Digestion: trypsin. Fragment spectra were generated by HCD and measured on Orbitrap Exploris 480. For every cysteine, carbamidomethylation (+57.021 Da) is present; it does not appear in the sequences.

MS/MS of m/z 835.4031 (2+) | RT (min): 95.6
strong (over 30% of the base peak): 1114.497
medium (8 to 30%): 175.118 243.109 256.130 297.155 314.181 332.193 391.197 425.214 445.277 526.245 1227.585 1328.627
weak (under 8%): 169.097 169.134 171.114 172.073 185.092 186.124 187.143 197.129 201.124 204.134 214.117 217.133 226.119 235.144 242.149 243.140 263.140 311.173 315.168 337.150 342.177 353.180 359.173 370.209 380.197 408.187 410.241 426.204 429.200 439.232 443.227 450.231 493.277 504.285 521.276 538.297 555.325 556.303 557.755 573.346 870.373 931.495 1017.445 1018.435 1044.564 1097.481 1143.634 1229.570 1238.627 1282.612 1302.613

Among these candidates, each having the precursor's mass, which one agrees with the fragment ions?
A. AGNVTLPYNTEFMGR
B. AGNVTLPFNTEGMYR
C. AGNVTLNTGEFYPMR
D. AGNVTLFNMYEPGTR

Answer: B

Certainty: very strong
Identified fragments:
172.073	internal GN
175.118	y1
186.124	internal NV-CO
201.124	internal VT
214.117	internal NV
243.109	b3
297.155	internal NVT-H2O
314.181	a4
315.168	internal NVT
342.177	b4
359.173	internal PFN
425.214	b5-H2O
426.204	b5-NH3
443.227	b5
526.245	y4
538.297	b6-H2O
556.303	b6
557.755	y9^2
870.373	y7
1017.445	y8
1097.481	y9-NH3
1114.497	y9
1227.585	y10
1328.627	y11